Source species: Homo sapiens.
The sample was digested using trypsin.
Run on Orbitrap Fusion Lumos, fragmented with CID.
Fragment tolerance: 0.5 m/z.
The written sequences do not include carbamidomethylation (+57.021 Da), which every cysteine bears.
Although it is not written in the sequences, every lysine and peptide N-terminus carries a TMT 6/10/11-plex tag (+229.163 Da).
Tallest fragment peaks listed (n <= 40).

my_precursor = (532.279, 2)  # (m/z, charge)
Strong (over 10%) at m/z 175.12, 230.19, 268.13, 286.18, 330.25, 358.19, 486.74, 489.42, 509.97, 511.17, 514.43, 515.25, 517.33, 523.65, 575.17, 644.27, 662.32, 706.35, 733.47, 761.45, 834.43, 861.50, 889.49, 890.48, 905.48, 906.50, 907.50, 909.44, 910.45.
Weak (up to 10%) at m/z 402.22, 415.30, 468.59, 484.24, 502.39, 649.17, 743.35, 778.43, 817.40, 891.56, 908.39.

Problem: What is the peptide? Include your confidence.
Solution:
- QGCSVQR (99%)

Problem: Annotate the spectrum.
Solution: 761.45 -> b_5 | 523.65 -> parent-H2O^2+ | 889.49 -> b_6 | 706.35 -> y_6 | 662.32 -> b_4 | 286.18 -> y_2-NH3 | 358.19 -> b_1 | 575.17 -> b_3 | 644.27 -> b_4-H2O | 175.12 -> y_1 | 330.25 -> a_1 | 890.48 -> b_6 13C | 861.50 -> a_6 | 489.42 -> y_4 | 743.35 -> b_5-H2O | 415.30 -> b_2 | 402.22 -> y_3

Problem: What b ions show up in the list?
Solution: b1, b2, b3, b4, b5 and b6.

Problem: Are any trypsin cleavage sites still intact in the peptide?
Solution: None.

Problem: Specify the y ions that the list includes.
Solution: y1, y3, y4 and y6.

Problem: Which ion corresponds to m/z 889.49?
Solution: m/z 889.49 is due to b_6, that is, the first 6 residues (QGCSVQ), charge 1+.